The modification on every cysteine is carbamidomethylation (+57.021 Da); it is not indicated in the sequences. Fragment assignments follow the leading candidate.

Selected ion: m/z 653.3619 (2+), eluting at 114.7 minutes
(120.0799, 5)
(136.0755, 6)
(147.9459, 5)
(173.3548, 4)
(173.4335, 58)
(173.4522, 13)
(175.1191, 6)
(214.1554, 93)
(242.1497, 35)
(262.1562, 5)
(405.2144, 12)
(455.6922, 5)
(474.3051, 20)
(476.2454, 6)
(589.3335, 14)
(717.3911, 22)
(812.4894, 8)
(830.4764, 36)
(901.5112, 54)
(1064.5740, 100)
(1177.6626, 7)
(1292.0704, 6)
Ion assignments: 175.1191 y1+ +R | 830.4764 y6+ | 1064.5740 y8+ +SF | 242.1497 b2+ +IQ | 476.2454 b4+ +SF | 214.1554 a2+ | 120.0799 Imm-F
Assignment: IQSFMPWIKR
Probability: 90%
Chemical formula: C62H96N16O13S | Precursor error: +2.2 ppm | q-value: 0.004 | Taxon: Mus musculus

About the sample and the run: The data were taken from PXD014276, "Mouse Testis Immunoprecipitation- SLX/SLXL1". Material from Mus musculus was analysed. Conditions of this sample: material: testis lysate; treatment: SLX/SLXL1 antibody immunoprecipitation. The digestion used trypsin. The technique used to fragment the peptides was HCD.